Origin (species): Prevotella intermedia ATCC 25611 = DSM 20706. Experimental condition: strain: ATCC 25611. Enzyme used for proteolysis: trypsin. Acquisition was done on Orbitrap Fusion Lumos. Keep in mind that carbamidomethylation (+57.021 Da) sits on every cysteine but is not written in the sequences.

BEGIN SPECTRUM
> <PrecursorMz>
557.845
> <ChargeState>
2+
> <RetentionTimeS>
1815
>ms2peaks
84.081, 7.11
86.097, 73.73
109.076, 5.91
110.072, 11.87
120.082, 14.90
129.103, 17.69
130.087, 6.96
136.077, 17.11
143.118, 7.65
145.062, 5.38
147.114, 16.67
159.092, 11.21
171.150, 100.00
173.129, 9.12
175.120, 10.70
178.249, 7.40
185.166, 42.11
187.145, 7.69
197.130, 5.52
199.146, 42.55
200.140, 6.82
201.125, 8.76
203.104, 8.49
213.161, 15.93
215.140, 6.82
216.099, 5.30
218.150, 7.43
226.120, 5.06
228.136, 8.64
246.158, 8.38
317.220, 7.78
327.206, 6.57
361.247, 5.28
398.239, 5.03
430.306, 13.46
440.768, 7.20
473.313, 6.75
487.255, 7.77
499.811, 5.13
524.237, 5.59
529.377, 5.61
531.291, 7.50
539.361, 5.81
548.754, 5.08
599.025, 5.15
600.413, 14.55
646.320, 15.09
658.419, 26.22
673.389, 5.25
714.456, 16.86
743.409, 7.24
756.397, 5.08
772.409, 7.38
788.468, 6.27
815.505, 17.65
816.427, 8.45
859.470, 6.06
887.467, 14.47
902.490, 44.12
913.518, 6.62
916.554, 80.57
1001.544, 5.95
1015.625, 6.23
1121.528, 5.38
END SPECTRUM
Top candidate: VVTTNGILVAK, probability 99%
Modifications: none
Molecular formula: C50H91N13O15
Calculated monoisotopic mass: 1113.6758 Da
Bonds covered: 9 of 10
Precursor neutral mass: 1113.675 Da
Residues whose order the peaks leave open: G6-I7
Peaks accounted for: imm. K-NH3 84.08; imm. L/I 86.10; y1-H2O 129.10; y1-NH3 130.09; y1 147.11; a2 171.15; int(LV-CO) 185.17; b2 199.15; y2-H2O 200.14; y2-NH3 201.13; int(TT) 203.10; int(LV) 213.16; int(TN) 216.10; y2 218.15; y3 317.22; y4 430.31; y6 600.41; y7 714.46; y8 815.51; y9 916.55; y10 1015.63